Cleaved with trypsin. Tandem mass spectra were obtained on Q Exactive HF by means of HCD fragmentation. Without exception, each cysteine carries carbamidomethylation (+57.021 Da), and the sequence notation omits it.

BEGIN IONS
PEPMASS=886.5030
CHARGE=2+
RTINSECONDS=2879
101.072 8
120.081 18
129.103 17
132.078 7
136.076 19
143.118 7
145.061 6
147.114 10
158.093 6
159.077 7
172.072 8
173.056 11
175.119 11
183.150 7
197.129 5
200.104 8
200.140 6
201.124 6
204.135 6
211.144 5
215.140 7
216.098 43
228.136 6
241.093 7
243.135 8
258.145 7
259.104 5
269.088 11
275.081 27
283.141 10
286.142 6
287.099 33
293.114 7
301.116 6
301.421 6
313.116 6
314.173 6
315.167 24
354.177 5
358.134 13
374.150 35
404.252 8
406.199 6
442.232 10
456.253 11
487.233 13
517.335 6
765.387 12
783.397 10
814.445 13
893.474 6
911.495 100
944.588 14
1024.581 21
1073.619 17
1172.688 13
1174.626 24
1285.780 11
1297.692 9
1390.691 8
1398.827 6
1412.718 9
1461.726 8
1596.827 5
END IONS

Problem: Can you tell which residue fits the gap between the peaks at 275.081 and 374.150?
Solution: Taking the difference yields 99.069, in agreement with valine (V), residue mass 99.068.

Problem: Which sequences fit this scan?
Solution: NCVLLVEGSGLLLGSLK (0.99)

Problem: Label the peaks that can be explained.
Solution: 374.150 is b3, 275.081 is b2, 129.103 is y1-18, 1073.619 is y11, 944.588 is y10, 487.233 is b4, 1172.688 is y12, 1285.780 is y13, 147.114 is y1, 404.252 is y4, 517.335 is y5

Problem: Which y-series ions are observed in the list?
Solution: y1, y4, y5, y10, y11, y12 and y13.

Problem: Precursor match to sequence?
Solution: The theoretical m/z is 886.5030, which gives an error of +0.1 ppm.

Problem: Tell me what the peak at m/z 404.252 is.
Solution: m/z 404.252: y4, the last 4 residues (GSLK), charge 1+.

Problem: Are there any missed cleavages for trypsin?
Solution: Missed sites: 0.